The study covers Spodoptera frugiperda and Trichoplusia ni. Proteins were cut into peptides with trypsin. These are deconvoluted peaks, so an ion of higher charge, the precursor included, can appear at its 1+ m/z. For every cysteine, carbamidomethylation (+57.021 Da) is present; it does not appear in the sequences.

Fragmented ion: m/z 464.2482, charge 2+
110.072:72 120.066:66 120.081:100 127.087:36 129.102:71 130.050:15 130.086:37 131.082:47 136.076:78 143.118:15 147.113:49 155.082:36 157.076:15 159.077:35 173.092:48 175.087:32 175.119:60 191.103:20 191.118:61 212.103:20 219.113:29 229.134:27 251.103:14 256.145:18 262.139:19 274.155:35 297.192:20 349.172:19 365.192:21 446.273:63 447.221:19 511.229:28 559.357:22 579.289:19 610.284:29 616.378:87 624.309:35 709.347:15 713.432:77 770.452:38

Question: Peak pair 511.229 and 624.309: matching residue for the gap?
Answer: A residue mass of 113.084, that of leucine or isoleucine (L/I), matches the observed gap of 113.080.

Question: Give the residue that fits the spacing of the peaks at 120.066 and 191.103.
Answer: The observed gap, 71.037, agrees with the residue mass of alanine (A), 71.037.

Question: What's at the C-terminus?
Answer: T = threonine.

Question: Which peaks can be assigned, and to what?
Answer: y1 (120.066); y2 (191.103); b5 (511.229); b6 (624.309); y2-H2O (173.092); imm. H (110.072)

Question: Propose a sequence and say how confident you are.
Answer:
#1 TSHQGLLAT (prob. 99%)

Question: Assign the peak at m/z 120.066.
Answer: At m/z 120.066: y1, corresponding to the last residue (T), charge 1+.

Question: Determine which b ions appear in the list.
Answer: b5 and b6.

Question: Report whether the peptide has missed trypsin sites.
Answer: No, none.

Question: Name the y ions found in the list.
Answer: y1 and y2.